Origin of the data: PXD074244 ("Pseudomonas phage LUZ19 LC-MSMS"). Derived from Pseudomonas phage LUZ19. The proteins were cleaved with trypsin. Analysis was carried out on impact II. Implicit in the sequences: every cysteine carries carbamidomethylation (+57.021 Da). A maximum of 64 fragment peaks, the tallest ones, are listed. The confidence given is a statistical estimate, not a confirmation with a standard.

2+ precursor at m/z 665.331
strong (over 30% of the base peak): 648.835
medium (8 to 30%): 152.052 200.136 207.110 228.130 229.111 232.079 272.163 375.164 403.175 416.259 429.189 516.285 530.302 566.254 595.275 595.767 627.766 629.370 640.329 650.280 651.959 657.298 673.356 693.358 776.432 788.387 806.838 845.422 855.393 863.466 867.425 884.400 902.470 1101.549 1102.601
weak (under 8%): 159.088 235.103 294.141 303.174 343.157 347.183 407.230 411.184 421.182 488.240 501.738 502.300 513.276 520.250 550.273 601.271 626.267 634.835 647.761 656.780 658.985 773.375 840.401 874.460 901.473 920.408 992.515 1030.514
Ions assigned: {"y6": 673.36, "y7 +D": 788.39, "y8 +L": 901.47, "y9 +E": 1030.51, "y10 +A": 1101.55, "b6": 657.30, "b4-H2O": 411.18, "a3": 272.16}
Match: EVAELDGQELAR
Estimated probability: 90%
Not ruled out: none found
Calculated monoisotopic mass: 1328.6572 Da; Share of listed intensity explained: 12%; Cleavages seen: 5 of 11; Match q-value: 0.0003; From protein: Major capsid protein (gp32, A9J7B7); Observed mass: 1328.647 Da; Residues the ladder does not order: E1-V2, G7-R12